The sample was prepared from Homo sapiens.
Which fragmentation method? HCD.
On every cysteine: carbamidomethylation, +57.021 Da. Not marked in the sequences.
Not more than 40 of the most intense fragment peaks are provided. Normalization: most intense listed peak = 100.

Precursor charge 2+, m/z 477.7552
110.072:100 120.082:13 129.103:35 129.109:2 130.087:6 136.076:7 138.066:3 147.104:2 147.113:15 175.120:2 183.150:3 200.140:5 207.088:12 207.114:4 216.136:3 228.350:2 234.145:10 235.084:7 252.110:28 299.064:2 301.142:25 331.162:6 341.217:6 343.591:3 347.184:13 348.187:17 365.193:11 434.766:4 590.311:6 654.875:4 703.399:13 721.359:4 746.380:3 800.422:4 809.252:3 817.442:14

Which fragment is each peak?
147.113 is y1, 234.145 is y2, 348.187 is y3, 590.311 is y5, 703.399 is y6, 817.442 is y7, 252.110 is b2, 365.193 is b3, 721.359 is b6, 129.103 is y1-H2O, 130.087 is y1-NH3, 216.136 is y2-H2O, 331.162 is y3-NH3, 800.422 is y7-NH3, 235.084 is b2-NH3, 347.184 is b3-H2O, 341.217 is internal-NLL, 110.072 is imm. H

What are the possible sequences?
HNLLENSK
Confidence in the match: 99%